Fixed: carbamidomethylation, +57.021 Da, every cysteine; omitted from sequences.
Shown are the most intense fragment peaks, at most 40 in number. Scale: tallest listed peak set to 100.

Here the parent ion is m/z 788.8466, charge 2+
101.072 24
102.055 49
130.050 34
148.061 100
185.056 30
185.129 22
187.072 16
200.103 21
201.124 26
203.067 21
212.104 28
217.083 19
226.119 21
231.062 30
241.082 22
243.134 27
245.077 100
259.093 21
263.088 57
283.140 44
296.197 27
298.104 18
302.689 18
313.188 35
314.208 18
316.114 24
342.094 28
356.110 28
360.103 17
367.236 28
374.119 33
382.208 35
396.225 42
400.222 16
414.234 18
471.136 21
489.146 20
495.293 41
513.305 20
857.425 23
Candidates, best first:
1) IAQTVIEADEEDDE	90%
PTMs: none; Molecular formula: C64H101N15O31; Calculated mass: 1575.6788 Da; Precursor mass error: -0.1 ppm; Intensity explained: 76%; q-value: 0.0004; Source protein: 40S ribosomal protein S19 (NCU07826, Q7SBD8); Residues: 136-149; Observed mass: 1575.679 Da; Residues the ladder does not order: I1-A2, I6-D12
Peak annotations: Imm-Q = 101.072; Imm-E = 102.055; y(1)-H2O = 130.050; y(1) = 148.061; b(2) = 185.129; int AD = 187.072; int AQ = 200.103; int TV = 201.124; int DD-CO = 203.067; int DD = 231.062; int EE-H2O = 241.082; int IE = 243.134; y(2)-H2O = 245.077; int EE = 259.093; y(2) = 263.088; int TVI-H2O = 296.197; int EAD-H2O = 298.104; b(3) = 313.188; int TVI = 314.208; int EAD = 316.114; int DEE-H2O = 356.110; y(3)-H2O = 360.103; int DEE = 374.119; b(4)-H2O = 396.225; int AQTV = 400.222; b(4) = 414.234; y(4)-H2O = 489.146; b(5)-H2O = 495.293; b(5) = 513.305

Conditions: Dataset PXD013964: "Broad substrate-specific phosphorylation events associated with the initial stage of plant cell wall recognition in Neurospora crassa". The specimen is from Neurospora crassa. Cleavage enzyme: trypsin. The spectra were recorded on Q Exactive.